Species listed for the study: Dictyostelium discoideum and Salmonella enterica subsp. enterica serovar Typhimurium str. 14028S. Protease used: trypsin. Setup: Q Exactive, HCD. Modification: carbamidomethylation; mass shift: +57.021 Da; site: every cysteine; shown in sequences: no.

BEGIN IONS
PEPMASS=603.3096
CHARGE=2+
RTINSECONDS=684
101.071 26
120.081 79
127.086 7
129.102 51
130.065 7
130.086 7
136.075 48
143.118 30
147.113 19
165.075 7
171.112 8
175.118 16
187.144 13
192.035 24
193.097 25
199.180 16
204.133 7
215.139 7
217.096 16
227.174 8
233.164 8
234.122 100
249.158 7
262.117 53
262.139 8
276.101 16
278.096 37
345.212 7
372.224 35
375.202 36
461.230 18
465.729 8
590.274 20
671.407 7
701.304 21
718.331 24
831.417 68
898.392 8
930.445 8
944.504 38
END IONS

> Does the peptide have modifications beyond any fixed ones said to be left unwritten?
Negative.

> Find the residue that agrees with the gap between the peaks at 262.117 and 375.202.
It works out to 113.085, which fits leucine or isoleucine (L/I) (residue mass 113.084).

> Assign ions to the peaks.
y1 +K: 147.113
y2 +D: 262.139
y4 +AQ: 461.230
y5 +E: 590.274
y6 +Q: 718.331
y7 +L: 831.417
y8 +I: 944.504
b2 +NF: 262.117
b3 +I: 375.202
y1-H2O: 129.102
y1-NH3: 130.086
y6-NH3: 701.304
a2: 234.122
int(IL-CO): 199.180
int(IL): 227.174
immonium Q: 101.071
immonium F: 120.081

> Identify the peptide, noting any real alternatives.
NFILQEAQDK
Probability: 99%